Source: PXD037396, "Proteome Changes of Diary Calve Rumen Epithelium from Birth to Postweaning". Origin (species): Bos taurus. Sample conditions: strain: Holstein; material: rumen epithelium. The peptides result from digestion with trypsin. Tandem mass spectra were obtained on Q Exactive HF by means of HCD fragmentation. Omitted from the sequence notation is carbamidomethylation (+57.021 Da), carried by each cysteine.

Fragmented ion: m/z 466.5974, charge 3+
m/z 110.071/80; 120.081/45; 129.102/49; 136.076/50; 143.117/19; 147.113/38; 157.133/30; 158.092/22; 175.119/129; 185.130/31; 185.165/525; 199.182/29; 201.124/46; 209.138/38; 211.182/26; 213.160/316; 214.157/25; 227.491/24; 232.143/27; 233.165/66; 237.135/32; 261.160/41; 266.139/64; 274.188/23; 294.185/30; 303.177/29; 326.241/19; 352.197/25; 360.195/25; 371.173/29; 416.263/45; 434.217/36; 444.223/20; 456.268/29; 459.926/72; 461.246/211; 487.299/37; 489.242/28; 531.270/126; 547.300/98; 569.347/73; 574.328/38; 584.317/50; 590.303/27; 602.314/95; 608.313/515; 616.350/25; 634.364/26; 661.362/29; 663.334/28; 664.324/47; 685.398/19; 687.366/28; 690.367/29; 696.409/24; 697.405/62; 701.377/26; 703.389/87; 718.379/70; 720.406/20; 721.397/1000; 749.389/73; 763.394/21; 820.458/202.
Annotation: 175.119 (y1 +R), 232.143 (y2 +G), 303.177 (y3 +A), 434.217 (y4 +M), 531.270 (y5 +P), 266.139 (y5++), 701.377 (y7 +VA), 584.317 (b5), 697.405 (b6 +L), 158.092 (y1-NH3)
Assignment: KVVPCLVAPMAGR (90%)
Calculated mass: 1396.7683 Da | Precursor mass error: +1.5 ppm | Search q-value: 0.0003 | Protein: Filamin B (FLNB, E1BKX7) | Organism: Bos taurus
Likely interfering peptide: IVIFTQGR, charge 2, m/z 467.28; its peaks: 213.160 (b2), 326.241 (b3), 461.246 (y4), 608.313 (y5), 721.397 (y6)